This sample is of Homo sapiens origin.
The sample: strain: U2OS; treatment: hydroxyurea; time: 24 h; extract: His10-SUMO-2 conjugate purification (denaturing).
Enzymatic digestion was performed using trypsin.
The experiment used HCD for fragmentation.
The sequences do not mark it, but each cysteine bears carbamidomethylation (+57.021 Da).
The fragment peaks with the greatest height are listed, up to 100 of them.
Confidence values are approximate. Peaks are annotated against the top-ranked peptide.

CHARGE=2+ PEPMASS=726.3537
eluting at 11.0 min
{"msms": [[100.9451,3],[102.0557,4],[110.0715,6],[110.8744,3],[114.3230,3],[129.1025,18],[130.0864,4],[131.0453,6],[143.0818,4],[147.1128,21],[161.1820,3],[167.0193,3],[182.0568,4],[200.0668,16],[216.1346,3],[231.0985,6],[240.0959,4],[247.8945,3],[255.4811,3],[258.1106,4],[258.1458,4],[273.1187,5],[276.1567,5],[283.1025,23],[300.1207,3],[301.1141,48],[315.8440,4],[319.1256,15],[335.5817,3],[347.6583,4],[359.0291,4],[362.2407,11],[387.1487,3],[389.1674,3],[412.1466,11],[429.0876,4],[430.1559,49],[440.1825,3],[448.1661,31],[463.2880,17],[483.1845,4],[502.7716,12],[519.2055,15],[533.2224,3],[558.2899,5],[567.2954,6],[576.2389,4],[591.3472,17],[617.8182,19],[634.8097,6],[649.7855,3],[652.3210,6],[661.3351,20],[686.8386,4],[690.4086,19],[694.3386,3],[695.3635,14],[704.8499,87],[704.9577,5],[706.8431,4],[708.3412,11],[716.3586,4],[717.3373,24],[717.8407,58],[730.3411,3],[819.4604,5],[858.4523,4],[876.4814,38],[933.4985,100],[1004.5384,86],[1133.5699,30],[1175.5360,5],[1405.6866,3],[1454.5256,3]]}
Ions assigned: 147.1128 = y1, 362.2407 = y3, 463.2880 = y4, 591.3472 = y5, 690.4086 = y6, 819.4604 = y7, 876.4814 = y8, 933.4985 = y9, 1004.5384 = y10, 502.7716 = y10++, 1133.5699 = y11, 567.2954 = y11++, 617.8182 = y12++, 661.3351 = y13++, 131.0453 = b1, 319.1256 = b3, 448.1661 = b4, 519.2055 = b5, 129.1025 = y1-H2O, 130.0864 = y1-NH3, 558.2899 = y11-H2O++, 200.0668 = b2-H2O, 301.1141 = b3-H2O, 430.1559 = b4-H2O, 717.8407 = p-NH3++, 216.1346 = SK internal, 231.0985 = TE internal, 240.0959 = EAG-H2O internal, 258.1106 = EAG internal, 389.1674 = STEA internal, 102.0557 = immonium E
Matches: {"[Carbamyl]-SSTEAGGEVQTSKK": "near certain"}
Chemical formula: C57H98N18O26
Calculated mass: 1450.6900 Da
Precursor mass error: +2.0 ppm
Bond coverage: 12 of 13
Observed mass: 1450.693 Da